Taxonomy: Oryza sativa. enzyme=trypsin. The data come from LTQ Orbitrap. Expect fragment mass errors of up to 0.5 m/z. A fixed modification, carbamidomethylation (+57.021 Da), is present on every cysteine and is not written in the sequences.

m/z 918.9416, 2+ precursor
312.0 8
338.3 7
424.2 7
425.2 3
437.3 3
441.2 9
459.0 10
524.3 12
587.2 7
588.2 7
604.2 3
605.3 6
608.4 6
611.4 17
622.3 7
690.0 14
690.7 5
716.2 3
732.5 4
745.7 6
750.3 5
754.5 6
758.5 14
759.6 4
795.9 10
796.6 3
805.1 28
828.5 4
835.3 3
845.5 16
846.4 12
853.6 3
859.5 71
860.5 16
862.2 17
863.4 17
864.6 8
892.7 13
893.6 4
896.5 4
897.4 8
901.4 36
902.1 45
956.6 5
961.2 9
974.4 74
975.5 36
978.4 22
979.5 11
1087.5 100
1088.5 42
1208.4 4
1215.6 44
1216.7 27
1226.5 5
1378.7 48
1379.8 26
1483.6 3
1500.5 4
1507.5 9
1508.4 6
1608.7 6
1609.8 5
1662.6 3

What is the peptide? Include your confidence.
NNTEYKLDTFSSVYR, confident, 99%

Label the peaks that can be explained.
b3-H2O = 312.0, y2 = 338.3, y3 = 437.3, b4-H2O = 441.2, y4 = 524.3, b5-H2O = 604.2, y10++ = 608.4, y5 = 611.4, b5 = 622.3, y11++ = 690.0, b6 = 750.3, y12++ = 754.5, y6 = 758.5, y6 M+1 = 759.6, y13-H2O++ = 795.9, y13++ = 805.1, b7-H2O = 845.5, y7 = 859.5, y7 M+1 = 860.5, y14++ = 862.2, y8 = 974.4, y8 M+1 = 975.5, b8 = 978.4, b8 M+1 = 979.5, y9 = 1087.5, y9 M+1 = 1088.5, b10-H2O = 1208.4, y10 = 1215.6, y10 M+1 = 1216.7, b10 = 1226.5, y11 = 1378.7, y11 M+1 = 1379.8, y13 = 1608.7, y13 M+1 = 1609.8, b14 = 1662.6

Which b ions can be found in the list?
b5, b6, b8, b10 and b14.

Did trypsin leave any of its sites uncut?
Count: 1. Location: after K6.

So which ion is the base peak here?
The annotation at m/z 1087.5 is y9, which stands for the last 9 residues (LDTFSSVYR), charge 1+.

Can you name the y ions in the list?
y2, y3, y4, y5, y6, y7, y8, y9, y10, y11, y12, y13 and y14.